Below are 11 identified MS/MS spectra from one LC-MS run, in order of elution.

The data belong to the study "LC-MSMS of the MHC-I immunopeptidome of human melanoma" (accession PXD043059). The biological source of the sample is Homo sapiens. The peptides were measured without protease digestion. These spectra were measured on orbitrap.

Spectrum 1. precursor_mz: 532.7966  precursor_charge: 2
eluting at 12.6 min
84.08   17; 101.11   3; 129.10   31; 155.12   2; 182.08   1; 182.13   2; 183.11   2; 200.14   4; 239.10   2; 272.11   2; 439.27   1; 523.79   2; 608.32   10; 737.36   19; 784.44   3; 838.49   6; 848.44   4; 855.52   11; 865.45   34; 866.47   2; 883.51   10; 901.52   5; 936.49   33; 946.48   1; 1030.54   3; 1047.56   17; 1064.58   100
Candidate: KAKEGRNVY [confident]
Calculated monoisotopic mass: 1063.5774 Da
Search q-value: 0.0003
Organism: Homo sapiens
Marked peaks: p+ (1064.58), y7+ (865.45), y8+ (936.49), y6+ (737.36), a8+ (855.52), y5+ (608.32), b8+ (883.51), b2+ (200.14), a1+ (101.11), b7+ (784.44), p-H2O++ (523.79), b2-H2O+ (182.13), b2-NH3+ (183.11), y1+ (182.08), b4-H2O+ (439.27)

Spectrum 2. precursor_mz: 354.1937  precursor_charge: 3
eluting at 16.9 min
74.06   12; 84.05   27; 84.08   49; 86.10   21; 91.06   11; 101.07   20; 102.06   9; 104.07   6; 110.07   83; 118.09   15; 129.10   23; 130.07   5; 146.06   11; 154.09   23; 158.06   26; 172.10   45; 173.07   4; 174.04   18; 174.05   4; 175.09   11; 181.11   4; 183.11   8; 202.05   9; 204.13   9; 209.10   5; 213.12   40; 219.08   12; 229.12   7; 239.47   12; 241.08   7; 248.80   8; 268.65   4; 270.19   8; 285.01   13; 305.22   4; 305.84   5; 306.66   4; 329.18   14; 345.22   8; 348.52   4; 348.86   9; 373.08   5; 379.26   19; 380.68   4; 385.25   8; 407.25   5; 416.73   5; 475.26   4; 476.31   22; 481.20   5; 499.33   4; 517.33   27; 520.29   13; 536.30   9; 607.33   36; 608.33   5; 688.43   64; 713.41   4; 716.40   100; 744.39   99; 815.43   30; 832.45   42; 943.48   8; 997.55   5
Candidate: RLHEAHAQV [confident]
Calculated monoisotopic mass: 1059.5574 Da
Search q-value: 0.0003
Organism: Homo sapiens
Marked peaks: a6+ (716.40), b6+ (744.39), immonium H (110.07), b5+ (607.33), b7+ (815.43), immonium E-H2O (84.05), immonium L/I (86.10), immonium Q (101.07), a3+ (379.26), y1+ (118.09), b4+ (536.30), b3++ (204.13), immonium E (102.06), b8+ (943.48), b2+ (270.19), y2-NH3+ (229.12), b3+ (407.25), b4++ (268.65), p-NH3+++ (348.52)

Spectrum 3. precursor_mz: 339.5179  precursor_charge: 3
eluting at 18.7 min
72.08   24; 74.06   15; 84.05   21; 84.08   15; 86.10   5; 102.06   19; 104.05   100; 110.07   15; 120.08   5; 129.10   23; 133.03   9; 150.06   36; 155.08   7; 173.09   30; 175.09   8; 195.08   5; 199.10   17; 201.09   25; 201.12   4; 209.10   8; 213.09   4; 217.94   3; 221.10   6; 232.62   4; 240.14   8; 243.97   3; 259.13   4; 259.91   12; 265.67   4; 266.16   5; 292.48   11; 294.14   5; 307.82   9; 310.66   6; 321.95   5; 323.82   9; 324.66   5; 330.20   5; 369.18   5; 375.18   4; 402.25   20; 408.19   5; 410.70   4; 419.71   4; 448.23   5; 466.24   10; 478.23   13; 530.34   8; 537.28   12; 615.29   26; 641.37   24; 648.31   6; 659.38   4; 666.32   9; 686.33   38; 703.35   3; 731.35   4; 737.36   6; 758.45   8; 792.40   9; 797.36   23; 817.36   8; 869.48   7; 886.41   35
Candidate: EEVEKGRAV [confident]
Calculated monoisotopic mass: 1015.5298 Da
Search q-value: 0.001
Organism: Homo sapiens
Marked peaks: b5+ (615.29), y6-H2O+ (641.37), immonium V (72.08), immonium E-H2O (84.05), y4+ (402.25), a1+ (102.06), immonium K-NH3 (84.08), y5+ (530.34), y7+ (758.45), y8-H2O+ (869.48), y6++ (330.20), y5++ (265.67), y6+ (659.38)

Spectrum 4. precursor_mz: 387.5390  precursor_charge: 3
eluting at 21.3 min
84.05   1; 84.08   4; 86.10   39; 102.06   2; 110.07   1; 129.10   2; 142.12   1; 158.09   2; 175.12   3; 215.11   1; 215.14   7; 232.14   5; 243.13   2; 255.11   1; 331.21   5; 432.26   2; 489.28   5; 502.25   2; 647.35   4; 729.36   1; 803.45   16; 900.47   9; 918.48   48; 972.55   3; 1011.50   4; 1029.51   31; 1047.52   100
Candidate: LEDRGTGTVGR [confident]
Calculated monoisotopic mass: 1159.5945 Da
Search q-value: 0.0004
Organism: Homo sapiens
Marked peaks: y10+ (1047.52), y9+ (918.48), immonium L/I (86.10), y10-H2O+ (1029.51), y8+ (803.45), y9-H2O+ (900.47), a2+ (215.14), y3+ (331.21), y5+ (489.28), y2+ (232.14), y7+ (647.35), y1+ (175.12), immonium E (102.06), y4+ (432.26), y1-NH3+ (158.09), b2+ (243.13), y2-NH3+ (215.11), immonium E-H2O (84.05), b7+ (729.36)

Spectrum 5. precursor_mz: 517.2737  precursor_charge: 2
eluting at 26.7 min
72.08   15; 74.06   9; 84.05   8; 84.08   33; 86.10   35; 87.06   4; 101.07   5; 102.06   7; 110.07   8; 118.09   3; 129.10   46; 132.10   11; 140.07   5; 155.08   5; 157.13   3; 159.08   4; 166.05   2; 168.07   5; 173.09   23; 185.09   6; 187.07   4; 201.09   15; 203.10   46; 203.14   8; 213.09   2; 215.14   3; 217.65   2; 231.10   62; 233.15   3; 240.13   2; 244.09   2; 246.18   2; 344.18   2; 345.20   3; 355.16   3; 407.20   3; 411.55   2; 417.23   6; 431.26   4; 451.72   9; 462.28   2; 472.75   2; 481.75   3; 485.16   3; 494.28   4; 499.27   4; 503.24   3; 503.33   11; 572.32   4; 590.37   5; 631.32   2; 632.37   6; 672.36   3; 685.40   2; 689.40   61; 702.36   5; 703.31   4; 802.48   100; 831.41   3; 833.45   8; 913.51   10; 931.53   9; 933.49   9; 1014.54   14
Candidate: AENEKMKAI [confident]
Calculated monoisotopic mass: 1032.5274 Da
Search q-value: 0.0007
Organism: Homo sapiens
Marked peaks: immonium L/I (86.10), immonium K-NH3 (84.08), a2+ (173.09), b2+ (201.09), y1+ (132.10), b8++ (451.72), y7+ (833.45), immonium E-H2O (84.05), y2+ (203.14), immonium E (102.06), y7++ (417.23), y5+ (590.37), b6+ (703.31), immonium N (87.06), y8++ (481.75), b7-H2O++ (407.20), b7+ (831.41), y4+ (462.28), y8-H2O++ (472.75)

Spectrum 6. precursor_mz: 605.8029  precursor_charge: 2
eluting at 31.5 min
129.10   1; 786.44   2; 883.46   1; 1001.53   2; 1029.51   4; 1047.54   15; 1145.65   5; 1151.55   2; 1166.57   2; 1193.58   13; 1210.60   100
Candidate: RLTQMRNEY [probable]
Calculated monoisotopic mass: 1209.5924 Da
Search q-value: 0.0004
Organism: Homo sapiens
Marked peaks: p+ (1210.60), b8+ (1029.51), a8+ (1001.53), b6+ (786.44), b7-NH3+ (883.46)

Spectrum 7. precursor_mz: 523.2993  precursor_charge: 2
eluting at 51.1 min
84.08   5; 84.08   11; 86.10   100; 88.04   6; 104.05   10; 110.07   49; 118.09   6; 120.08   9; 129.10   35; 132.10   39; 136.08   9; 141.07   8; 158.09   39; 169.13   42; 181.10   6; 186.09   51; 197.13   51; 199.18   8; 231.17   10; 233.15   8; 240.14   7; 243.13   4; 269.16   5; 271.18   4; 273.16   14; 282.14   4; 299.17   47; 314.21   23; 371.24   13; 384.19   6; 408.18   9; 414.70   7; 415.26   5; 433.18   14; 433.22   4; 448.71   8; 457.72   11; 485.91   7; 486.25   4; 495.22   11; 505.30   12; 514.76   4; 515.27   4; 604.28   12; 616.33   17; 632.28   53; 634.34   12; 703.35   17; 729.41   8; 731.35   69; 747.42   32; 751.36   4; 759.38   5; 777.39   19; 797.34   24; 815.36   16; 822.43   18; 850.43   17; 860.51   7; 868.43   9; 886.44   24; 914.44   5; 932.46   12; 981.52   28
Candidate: NAIIESGKTL [confident]
Calculated monoisotopic mass: 1044.5815 Da
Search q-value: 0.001
Organism: Homo sapiens
Marked peaks: immonium L/I (86.10), b2+ (186.09), b3+ (299.17), y1+ (132.10), a2+ (158.09), y7+ (747.42), y6-H2O+ (616.33), internal-SGK (273.16), y5+ (505.30), y6+ (634.34), immonium K-NH3 (84.08), y7-H2O+ (729.41), y2+ (233.15), y8+ (860.51), a3+ (271.18), b3-NH3+ (282.14)
Probable second peptide in the scan: HLDEHVPVV (2+), giving y1+ (118.09), y3+ (314.21), b4+ (495.22), b5+ (632.28), b6+ (731.35)

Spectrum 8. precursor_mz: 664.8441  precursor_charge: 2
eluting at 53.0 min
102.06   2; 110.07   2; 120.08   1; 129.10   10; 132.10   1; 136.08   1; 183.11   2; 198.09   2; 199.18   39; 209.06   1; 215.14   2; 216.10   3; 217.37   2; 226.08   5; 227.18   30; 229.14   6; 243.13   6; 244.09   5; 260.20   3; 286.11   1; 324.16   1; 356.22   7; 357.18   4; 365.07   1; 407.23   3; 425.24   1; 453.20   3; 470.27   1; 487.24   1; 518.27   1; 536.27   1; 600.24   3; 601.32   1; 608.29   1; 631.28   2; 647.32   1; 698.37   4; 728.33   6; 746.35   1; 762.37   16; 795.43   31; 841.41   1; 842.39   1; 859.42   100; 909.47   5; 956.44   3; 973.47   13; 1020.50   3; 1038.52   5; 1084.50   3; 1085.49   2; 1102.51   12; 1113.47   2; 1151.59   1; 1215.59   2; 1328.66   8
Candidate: ILENPPEEM(+15.99)KL [confident]
Calculated monoisotopic mass: 1327.6694 Da
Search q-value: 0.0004
Organism: Homo sapiens
Marked peaks: y7+ (859.42), a2+ (199.18), y7-CH4SO+ (795.43), b2+ (227.18), y6+ (762.37), y8+ (973.47), y9+ (1102.51), b3+ (356.22), internal-PPEEM(+15.99)K (728.33), internal-LE (243.13), y9-CH4SO+ (1038.52), internal-EN-H2O (226.08), internal-EN (244.09), y8-CH4SO+ (909.47), y6-CH4SO+ (698.37), internal-LEN (357.18), y9-H2O+ (1084.50), y8-NH3+ (956.44), y3+ (407.23), internal-PPEE (453.20), y2+ (260.20), internal-EN-CO (216.10), internal-PPEEM(+15.99) (600.24), y9-NH3+ (1085.49), immonium E (102.06), y10+ (1215.59), internal-LE-CO (215.14), internal-PEEM(+15.99)K (631.28), y7-H2O+ (841.41), b4+ (470.27), y8++ (487.24), y4+ (536.27), y5-H2O+ (647.32), y5-H2O++ (324.16), y7-NH3+ (842.39), y5-CH4SO+ (601.32), y1+ (132.10), y10++ (608.29), y4-H2O+ (518.27)

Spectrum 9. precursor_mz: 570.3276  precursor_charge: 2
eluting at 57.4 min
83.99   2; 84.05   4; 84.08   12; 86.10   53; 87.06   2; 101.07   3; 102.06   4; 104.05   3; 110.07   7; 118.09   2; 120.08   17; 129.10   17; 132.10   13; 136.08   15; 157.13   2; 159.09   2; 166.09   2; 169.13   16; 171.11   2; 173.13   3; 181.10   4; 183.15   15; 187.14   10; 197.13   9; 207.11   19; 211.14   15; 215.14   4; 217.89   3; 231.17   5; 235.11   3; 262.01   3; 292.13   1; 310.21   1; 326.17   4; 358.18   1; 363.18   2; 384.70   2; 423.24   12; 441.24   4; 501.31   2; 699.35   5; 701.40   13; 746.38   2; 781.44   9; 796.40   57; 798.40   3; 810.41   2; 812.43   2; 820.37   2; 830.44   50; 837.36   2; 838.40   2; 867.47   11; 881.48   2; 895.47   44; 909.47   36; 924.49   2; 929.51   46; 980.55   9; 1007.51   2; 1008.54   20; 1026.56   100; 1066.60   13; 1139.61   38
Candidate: LPVENREAVL [confident]
Calculated monoisotopic mass: 1138.6346 Da
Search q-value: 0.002
Organism: Homo sapiens
Marked peaks: y9+ (1026.56), immonium L/I (86.10), y7+ (830.44), y8+ (929.51), b9+ (1008.54), internal-PV-CO (169.13), b2+ (211.14), a2+ (183.15), y6+ (701.40), y1+ (132.10), internal-PV (197.13), a9+ (980.55), y2+ (231.17), immonium E (102.06), immonium E-H2O (84.05), internal-PVE (326.17), internal-AV (171.11), immonium N (87.06), y7-H2O+ (812.43), b3+ (310.21)

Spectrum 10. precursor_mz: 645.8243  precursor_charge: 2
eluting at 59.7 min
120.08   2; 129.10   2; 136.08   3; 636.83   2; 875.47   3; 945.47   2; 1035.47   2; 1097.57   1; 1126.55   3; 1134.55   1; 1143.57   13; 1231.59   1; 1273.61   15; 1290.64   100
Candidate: RVYWNRSYF [probable]
Calculated monoisotopic mass: 1289.6305 Da
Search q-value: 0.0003
Organism: Homo sapiens
Marked peaks: p+ (1290.64), immonium Y (136.08), b6+ (875.47), y7+ (1035.47), b7-NH3+ (945.47), immonium F (120.08), p-H2O++ (636.83), y8+ (1134.55)

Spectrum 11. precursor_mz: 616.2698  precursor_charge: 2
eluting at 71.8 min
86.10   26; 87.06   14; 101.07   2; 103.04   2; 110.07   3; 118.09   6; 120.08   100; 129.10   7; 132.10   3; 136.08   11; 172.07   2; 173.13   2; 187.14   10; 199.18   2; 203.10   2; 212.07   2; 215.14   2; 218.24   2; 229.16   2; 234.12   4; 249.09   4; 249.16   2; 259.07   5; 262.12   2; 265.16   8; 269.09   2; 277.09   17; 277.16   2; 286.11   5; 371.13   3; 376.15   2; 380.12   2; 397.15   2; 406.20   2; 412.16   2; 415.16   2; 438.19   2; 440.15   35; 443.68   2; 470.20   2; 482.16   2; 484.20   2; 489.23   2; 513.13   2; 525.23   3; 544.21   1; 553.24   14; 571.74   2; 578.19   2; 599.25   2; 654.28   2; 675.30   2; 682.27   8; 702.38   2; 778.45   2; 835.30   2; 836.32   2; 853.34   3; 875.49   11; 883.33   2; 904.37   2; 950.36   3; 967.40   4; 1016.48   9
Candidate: M(+15.99)EYLEGNNFV [confident]
Calculated monoisotopic mass: 1230.5227 Da
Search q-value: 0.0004
Organism: Homo sapiens
Marked peaks: immonium F (120.08), b3+ (440.15), immonium L/I (86.10), b2+ (277.09), b4+ (553.24), immonium N (87.06), immonium Y (136.08), b5+ (682.27), y2+ (265.16), y1+ (118.09), b2-H2O+ (259.07), internal-NF-CO (234.12), a2+ (249.09), b8-NH3+ (950.36), b7+ (853.34), a3+ (412.16), b3-CH4SO+ (376.15), b6-CH4SO+ (675.30), internal-EGNN (415.16), internal-YL (277.16), internal-NF (262.12), internal-GN (172.07), b7-NH3+ (836.32), internal-YL-CO (249.16), internal-EYL (406.20)